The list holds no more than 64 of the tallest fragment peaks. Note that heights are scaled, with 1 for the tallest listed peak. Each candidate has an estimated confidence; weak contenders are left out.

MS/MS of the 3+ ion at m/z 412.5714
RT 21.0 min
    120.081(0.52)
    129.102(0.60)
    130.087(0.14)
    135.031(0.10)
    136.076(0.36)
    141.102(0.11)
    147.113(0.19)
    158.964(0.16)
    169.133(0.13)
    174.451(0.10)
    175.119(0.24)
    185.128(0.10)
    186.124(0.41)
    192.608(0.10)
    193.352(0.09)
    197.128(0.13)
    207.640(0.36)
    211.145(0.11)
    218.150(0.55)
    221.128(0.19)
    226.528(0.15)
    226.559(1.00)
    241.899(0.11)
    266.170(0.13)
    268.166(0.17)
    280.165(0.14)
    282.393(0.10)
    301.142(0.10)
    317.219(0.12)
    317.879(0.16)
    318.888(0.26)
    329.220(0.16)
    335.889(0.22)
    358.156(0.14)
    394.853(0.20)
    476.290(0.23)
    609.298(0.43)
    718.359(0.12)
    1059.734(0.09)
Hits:
- KVTFTGSTPVAK	0.99
Mods: none
Formula: C56H94N14O17
Calculated mass: 1234.6921 Da
Precursor mass error: +0.2 ppm
Intensity explained: 38%
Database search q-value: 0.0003
Observed mass: 1234.692 Da
Order taken from the database: K1-T3, T5-T8
Fragment matches:
    120.081(0.52) = imm F
    129.102(0.60) = y1-H2O
    130.087(0.14) = y1-NH3
    135.031(0.10) = n/a
    136.076(0.36) = n/a
    141.102(0.11) = n/a
    147.113(0.19) = y1
    158.964(0.16) = n/a
    169.133(0.13) = n/a
    174.451(0.10) = n/a
    175.119(0.24) = n/a
    185.128(0.10) = n/a
    186.124(0.41) = n/a
    192.608(0.10) = n/a
    193.352(0.09) = n/a
    197.128(0.13) = n/a
    207.640(0.36) = y4 2+
    211.145(0.11) = b2-NH3
    218.150(0.55) = y2
    221.128(0.19) = n/a
    226.528(0.15) = n/a
    226.559(1.00) = n/a
    241.899(0.11) = n/a
    266.170(0.13) = n/a
    268.166(0.17) = int PVA
    280.165(0.14) = b5-H2O 2+
    282.393(0.10) = n/a
    301.142(0.10) = n/a
    317.219(0.12) = y3
    317.879(0.16) = n/a
    318.888(0.26) = n/a
    329.220(0.16) = b3
    335.889(0.22) = n/a
    358.156(0.14) = n/a
    394.853(0.20) = n/a
    476.290(0.23) = b4
    609.298(0.43) = n/a
    718.359(0.12) = n/a
    1059.734(0.09) = n/a

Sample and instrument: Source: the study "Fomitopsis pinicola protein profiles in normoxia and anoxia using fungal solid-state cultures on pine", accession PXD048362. Sample from Fomitopsis pinicola. Proteins were cut into peptides with trypsin. Instrument of acquisition: Orbitrap Exploris 480.